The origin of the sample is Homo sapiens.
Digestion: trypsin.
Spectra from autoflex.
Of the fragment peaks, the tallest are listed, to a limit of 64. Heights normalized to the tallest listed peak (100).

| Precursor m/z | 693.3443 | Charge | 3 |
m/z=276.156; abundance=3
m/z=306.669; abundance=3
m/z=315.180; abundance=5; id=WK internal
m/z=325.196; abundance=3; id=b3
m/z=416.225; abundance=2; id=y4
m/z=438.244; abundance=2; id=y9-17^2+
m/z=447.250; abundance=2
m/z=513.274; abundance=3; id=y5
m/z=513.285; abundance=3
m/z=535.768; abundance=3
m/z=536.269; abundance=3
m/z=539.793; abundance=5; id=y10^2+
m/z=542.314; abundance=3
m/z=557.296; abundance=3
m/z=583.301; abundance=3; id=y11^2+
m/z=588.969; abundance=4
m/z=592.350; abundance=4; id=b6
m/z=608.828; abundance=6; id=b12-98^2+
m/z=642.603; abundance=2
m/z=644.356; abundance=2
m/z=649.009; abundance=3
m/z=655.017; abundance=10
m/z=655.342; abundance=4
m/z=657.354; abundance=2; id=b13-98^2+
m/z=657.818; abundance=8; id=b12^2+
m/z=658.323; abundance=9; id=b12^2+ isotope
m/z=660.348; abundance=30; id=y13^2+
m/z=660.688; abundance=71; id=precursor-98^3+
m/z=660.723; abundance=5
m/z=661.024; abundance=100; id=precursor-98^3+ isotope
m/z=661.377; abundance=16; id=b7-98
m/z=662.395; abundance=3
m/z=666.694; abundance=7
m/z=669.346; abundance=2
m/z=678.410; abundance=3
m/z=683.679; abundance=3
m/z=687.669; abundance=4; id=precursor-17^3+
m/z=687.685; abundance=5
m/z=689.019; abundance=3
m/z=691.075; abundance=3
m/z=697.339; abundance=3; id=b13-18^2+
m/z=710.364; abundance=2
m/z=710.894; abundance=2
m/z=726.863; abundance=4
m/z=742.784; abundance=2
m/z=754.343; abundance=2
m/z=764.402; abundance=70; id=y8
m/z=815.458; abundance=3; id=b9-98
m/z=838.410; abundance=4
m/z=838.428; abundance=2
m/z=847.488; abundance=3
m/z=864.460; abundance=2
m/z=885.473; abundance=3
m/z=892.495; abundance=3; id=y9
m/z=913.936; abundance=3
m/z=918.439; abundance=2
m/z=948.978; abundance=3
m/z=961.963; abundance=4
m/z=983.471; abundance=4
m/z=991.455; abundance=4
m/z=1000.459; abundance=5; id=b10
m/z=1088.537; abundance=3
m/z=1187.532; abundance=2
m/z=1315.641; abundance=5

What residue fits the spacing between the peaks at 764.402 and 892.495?
Between the peaks lies a gap of 128.093, matching lysine (K), for which the residue mass is 128.095.

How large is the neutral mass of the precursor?
That works out to 2077.011 Da: (m/z − 1.00728) × 3.

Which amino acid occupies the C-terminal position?
It is arginine (R).

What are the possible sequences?
RPAPAVS[+79.9663]PGSWKPGPPGSPR
Probability: 0.99

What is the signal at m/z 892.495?
The peak at m/z 892.495 is the ion y9, which here means the last 9 residues (KPGPPGSPR), charge 1+.

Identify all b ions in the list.
b3, b6, b10 and b12.

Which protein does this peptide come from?
Chromosome alignment-maintaining phosphoprotein 1 (CHAMP1, Q96JM3), residues 302 to 321.

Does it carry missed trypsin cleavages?
Missed sites: 0.